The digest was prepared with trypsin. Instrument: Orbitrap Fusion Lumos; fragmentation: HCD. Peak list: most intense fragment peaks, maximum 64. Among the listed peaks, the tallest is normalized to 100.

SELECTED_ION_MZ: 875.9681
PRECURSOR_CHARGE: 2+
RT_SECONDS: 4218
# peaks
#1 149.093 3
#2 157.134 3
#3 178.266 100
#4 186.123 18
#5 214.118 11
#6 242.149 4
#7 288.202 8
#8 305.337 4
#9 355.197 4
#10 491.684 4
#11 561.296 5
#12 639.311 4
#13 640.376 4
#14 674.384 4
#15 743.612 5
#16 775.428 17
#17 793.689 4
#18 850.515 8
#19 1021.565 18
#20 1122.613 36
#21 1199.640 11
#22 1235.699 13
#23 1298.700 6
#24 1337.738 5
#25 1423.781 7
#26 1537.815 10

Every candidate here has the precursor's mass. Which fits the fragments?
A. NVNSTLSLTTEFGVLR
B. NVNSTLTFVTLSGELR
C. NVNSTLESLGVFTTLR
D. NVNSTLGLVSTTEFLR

Final answer: B, NVNSTLTFVTLSGELR. Matches among the b and y ions: 6 for A, 10 for B, 6 for C and 6 for D.

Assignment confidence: very strong
Fragment assignments: [(186.123, "a2"), (214.118, "b2"), (288.202, "y2"), (561.296, "y5"), (674.384, "y6"), (775.428, "y7"), (1021.565, "y9"), (1122.613, "y10"), (1235.699, "y11"), (1423.781, "y13"), (1537.815, "y14")]
Probable second peptide in the scan: VLIQVGYEPLPPTIGR (2+), giving y6 640.376, y8 850.515, y11 1199.640, y12 1298.700